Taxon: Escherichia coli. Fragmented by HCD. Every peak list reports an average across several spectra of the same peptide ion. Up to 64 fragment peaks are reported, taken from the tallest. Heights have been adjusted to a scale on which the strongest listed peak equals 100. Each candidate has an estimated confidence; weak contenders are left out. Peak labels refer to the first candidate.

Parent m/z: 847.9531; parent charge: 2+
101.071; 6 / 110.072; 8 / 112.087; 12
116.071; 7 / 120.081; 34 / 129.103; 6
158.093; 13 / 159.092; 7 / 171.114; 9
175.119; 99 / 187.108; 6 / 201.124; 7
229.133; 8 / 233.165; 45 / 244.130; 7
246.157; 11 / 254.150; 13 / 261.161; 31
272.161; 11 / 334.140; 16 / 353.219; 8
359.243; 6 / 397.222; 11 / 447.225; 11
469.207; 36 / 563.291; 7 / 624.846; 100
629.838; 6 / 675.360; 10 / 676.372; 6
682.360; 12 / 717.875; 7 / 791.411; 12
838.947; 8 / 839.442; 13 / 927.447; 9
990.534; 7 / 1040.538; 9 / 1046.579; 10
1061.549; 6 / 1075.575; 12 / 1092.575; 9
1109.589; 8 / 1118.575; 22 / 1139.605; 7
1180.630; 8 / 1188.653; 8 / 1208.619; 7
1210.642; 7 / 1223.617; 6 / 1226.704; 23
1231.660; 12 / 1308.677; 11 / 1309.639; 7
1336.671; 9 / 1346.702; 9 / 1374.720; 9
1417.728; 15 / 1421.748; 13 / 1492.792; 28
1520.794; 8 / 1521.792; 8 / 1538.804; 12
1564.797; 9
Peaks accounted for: 175.119 y1+ +R, 246.157 y2+ +A, 359.243 y3+ +L, 1226.704 y11+, 682.360 y12++ +D(na), 717.875 y13++ +A, 791.411 y14++ +F, 261.161 b2+ +IF, 469.207 b4+ +AD(na), 1208.619 b11+, 1336.671 b12+ +Q, 1520.794 b14+ +LA, 158.093 y1-NH3+, 229.133 y2-NH3+, 1417.728 y13-NH3+, 1564.797 y14-NH3+, 233.165 a2+, 1180.630 a11+, 1308.677 a12+, 1492.792 a14+, 838.947 prec-H2O++, 839.442 prec-NH3++, 171.114 int LG, 101.071 Q immonium, 112.087 R-NH3 immonium, 120.081 F immonium, 159.092 W immonium, 1521.792 b14+ iso1
Rank 1: IFADLGAWQIAQLAR with a sodium ion in place of a proton (+21.982 Da) (unlocalised)
Assignment confidence: 99%
From protein: Acetyl-coenzyme A carboxylase carboxyl transferase subunit alpha (accA, P0ABD5)
Protein positions: 54-68